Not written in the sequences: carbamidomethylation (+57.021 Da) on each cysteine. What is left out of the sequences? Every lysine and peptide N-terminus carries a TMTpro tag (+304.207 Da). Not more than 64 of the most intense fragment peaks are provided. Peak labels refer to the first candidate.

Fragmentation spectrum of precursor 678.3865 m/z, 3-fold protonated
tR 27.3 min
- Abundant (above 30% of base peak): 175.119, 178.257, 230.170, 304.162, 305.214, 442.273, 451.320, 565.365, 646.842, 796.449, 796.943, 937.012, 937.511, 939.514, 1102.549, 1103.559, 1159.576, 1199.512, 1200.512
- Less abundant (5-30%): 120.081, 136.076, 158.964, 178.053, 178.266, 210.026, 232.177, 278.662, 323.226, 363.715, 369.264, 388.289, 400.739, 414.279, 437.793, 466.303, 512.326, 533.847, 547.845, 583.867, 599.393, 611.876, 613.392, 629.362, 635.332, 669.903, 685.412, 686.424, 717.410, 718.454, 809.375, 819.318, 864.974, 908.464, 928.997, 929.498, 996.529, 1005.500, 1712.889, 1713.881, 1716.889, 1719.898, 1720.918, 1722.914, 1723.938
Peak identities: imm F (120.081); y1 (175.119); y2 (304.162); cleaved tag (305.214); a1 (414.279); b2^2 (437.793); b1 (442.273); b3^2 (466.303); b7^2 (686.424); y11^2 (796.449); y6 (809.375); y8 (1005.500); y9 (1102.549); y9 13C (1103.559); y10 (1159.576)
Peptide matches:
  HKGPPVFTQEER (secure)
Formula: C79[13C]14H147N21[15N]4O25
Monoisotopic mass: 2032.1351 Da
Precursor mass error: +1.3 ppm
Intensity explained: 30%
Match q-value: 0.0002
Precursor neutral mass: 2032.138 Da

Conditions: In terms of species, the sample is from Mus musculus. Sample conditions: material: heart. The proteins underwent trypsin digestion. Fragmentation by HCD; spectra measured on Orbitrap Fusion Lumos.